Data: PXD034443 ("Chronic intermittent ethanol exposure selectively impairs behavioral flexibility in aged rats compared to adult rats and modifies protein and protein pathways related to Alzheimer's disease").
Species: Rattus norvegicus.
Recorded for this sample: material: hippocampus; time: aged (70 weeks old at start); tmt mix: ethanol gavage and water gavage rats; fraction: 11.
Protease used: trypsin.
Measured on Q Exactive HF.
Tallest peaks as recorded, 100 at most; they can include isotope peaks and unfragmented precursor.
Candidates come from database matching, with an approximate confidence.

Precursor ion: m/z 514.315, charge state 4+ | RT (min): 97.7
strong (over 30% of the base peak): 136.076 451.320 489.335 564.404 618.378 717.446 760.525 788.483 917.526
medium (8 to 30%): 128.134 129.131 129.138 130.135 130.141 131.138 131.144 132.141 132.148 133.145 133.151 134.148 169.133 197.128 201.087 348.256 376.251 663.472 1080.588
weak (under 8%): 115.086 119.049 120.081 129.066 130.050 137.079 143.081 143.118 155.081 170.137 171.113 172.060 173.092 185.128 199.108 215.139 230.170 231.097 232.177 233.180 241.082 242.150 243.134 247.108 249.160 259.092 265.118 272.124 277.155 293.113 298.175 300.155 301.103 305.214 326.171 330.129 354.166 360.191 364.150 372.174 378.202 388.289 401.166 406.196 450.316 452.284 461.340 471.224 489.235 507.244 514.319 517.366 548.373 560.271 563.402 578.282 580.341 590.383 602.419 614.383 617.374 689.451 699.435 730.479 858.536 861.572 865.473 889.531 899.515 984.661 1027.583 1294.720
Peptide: (tmtpro)-ALEVAEYLTPVLK(tmtpro)
ID confidence: secure, 99%
Modified residues: a TMTpro tag on the N-terminus and a TMTpro tag on K13
Formula: C84[13C]14H162N16[15N]4O26
Theoretical neutral mass: 2053.2320 Da
Share of listed intensity explained: 88%
Bonds covered: 12 of 12
Observed mass: 2053.231 Da
Explained peaks:
128.134,tag reporter
129.131,tag reporter
129.138,tag reporter
130.135,tag reporter
130.141,tag reporter
131.138,tag reporter
131.144,tag reporter
132.141,tag reporter
132.148,tag reporter
133.145,tag reporter
133.151,tag reporter
134.148,tag reporter
136.076,Y immonium
137.079,Y immonium+i
143.118,internal-VA-CO
169.133,internal-PV-CO
170.137,internal-PV-CO+i
171.113,internal-VA
173.092,internal-AE-CO
197.128,internal-PV
199.108,internal-TP
201.087,internal-AE
215.139,internal-LT
243.134,internal-LE
249.160,internal-YL-CO
265.118,internal-EY-CO
277.155,internal-YL
293.113,internal-EY
298.175,internal-TPV
300.155,internal-EVA
305.214,whole tag
348.256,a_1
360.191,internal-YLT-H2O
364.150,internal-AEY
376.251,b_1
378.202,internal-YLT
406.196,internal-EYL
451.320,y_1
461.340,a_2
489.335,b_2
507.244,internal-EYLT
514.319,precursor(4+)
564.404,y_2
590.383,a_3
618.378,b_3
663.472,y_3
689.451,a_4
699.435,b_4-H2O
717.446,b_4
760.525,y_4
788.483,b_5
861.572,y_5
889.531,a_6
899.515,b_6-H2O
917.526,b_6
1080.588,b_7
1294.720,b_9